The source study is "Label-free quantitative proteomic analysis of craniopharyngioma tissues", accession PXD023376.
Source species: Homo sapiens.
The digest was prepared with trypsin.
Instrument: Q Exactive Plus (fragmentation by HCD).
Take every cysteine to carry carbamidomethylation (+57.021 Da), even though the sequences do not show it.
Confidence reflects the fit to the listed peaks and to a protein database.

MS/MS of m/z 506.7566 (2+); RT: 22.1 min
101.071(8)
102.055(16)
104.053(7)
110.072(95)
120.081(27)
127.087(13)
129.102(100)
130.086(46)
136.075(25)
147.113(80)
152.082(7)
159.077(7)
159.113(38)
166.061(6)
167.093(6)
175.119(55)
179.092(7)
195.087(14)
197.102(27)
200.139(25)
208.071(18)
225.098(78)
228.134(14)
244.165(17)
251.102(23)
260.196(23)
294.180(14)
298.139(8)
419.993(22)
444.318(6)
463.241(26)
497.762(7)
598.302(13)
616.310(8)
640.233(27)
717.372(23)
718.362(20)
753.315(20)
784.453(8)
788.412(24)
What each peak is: 110.072 [imm H], 129.102 [y1-H2O], 130.086 [y1-NH3], 147.113 [y1], 197.102 [a2], 225.098 [b2], 260.196 [y2], 444.318 [y4], 463.241 [y8^2+], 640.233 [b6], 753.315 [b7], 788.412 [y7]
Candidates, best first:
- SHNDDALLK (confidence 99%)
Mods: none
Elemental formula: C42H69N13O16
Monoisotopic mass: 1011.4985 Da
Bonds covered: 6 of 8
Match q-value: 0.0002